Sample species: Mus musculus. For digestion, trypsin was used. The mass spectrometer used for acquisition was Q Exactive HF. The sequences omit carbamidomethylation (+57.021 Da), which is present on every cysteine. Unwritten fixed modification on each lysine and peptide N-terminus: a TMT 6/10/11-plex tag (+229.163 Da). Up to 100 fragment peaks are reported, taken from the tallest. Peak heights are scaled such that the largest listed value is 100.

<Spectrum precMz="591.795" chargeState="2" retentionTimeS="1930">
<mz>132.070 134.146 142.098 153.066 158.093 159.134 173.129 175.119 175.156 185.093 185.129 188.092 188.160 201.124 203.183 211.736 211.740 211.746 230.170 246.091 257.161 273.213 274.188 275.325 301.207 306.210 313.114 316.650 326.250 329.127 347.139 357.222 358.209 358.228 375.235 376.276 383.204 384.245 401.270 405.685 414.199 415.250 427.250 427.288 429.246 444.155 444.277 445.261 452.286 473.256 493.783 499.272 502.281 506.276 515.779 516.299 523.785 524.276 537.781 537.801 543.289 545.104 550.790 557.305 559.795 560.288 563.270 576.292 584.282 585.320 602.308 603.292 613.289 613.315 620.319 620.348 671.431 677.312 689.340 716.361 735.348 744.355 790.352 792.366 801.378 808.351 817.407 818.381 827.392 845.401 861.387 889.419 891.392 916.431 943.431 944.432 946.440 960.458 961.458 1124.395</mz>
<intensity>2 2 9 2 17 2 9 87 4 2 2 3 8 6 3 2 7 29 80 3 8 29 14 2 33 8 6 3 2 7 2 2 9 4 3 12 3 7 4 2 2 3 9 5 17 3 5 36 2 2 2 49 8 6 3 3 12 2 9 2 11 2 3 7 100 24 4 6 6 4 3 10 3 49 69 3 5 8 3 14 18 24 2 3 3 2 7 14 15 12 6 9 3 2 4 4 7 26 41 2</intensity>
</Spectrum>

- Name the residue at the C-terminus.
  R, that is, arginine.

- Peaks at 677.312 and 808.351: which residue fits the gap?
  That is a gap of 131.039, so it matches methionine (M) (residue mass 131.040).

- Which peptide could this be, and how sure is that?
    AM[+15.9949]DNMTVR	secure

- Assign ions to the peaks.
  175.12 -> y1, 274.19 -> y2, 375.24 -> y3, 506.28 -> y4, 620.32 -> y5, 735.35 -> y6, 301.21 -> b1, 563.27 -> b3, 677.31 -> b4, 808.35 -> b5, 158.09 -> y1-NH3, 257.16 -> y2-NH3, 357.22 -> y3-H2O, 358.21 -> y3-NH3, 602.31 -> y5-H2O, 603.29 -> y5-NH3, 818.38 -> y7-CH4SO, 384.25 -> b2-CH4SO, 499.27 -> b3-CH4SO, 613.32 -> b4-CH4SO, 744.36 -> b5-CH4SO, 845.40 -> b6-CH4SO, 891.39 -> b6-H2O, 273.21 -> a1, 559.80 -> precursor-CH4SO++, 329.13 -> internal NMT-H2O, 347.14 -> internal NMT, 230.17 -> intact tag

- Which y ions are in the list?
  y1, y2, y3, y4, y5 and y6.

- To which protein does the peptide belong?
  Adrenodoxin, mitochondrial (Fdx1, P46656), residues 163 to 170.